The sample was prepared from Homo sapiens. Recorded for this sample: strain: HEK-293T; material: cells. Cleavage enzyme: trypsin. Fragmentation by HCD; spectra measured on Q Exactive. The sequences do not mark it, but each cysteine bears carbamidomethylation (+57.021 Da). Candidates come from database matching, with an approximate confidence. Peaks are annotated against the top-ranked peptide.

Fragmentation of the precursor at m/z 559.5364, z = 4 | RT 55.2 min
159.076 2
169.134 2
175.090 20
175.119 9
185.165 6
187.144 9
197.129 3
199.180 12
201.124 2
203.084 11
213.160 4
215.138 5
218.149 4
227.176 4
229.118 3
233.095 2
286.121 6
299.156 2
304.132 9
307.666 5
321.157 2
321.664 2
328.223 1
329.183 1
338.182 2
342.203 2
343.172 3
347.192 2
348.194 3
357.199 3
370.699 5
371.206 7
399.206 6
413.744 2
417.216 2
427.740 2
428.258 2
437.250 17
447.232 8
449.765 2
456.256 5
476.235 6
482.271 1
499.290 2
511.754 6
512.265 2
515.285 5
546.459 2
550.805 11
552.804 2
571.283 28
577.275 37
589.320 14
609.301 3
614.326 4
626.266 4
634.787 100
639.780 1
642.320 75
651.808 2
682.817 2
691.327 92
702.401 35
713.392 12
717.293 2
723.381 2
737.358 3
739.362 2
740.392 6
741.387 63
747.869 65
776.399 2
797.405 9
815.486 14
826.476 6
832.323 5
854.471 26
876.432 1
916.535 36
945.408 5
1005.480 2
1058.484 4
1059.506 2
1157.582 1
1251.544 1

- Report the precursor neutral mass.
  2234.116 Da, obtained as 4 × (m/z − 1.00728).

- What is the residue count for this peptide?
  The peptide is 19 residues long.

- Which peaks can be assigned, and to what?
  175.119,y1
338.182,y2
437.250,y3
609.301,y5
737.358,y6
447.232,y7++
511.754,y8++
577.275,y9++
634.787,y10++
691.327,y11++
747.869,y12++
797.405,y13++
343.172,b3
456.256,b4
571.283,b5
642.320,b6
321.664,b6++
741.387,b7
854.471,b8
427.740,b8++
321.157,y2-NH3
876.432,y7-NH3
1005.480,y8-NH3
1251.544,y10-NH3
682.817,y11-NH3++
739.362,y12-NH3++
723.381,b7-H2O
428.258,a4
614.326,a6
713.392,a7
826.476,a8
185.165,internal-VL-CO
199.180,internal-LI-CO
201.124,internal-DI-CO
213.160,internal-VL
227.176,internal-LI
229.118,internal-DI
342.203,internal-LID

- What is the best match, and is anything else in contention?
  ARDIN[Deamidated]AVLIDMERQGDVYR
Probability correct: 0.99
Other candidates: none in contention

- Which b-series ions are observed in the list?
  b3, b4, b5, b6, b7 and b8.

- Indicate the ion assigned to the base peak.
  At m/z 634.787 the ion is y10++, which denotes the last 10 residues (DMERQGDVYR), charge 2+.

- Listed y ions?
  y1, y2, y3, y5, y6, y7, y8, y9, y10, y11, y12 and y13.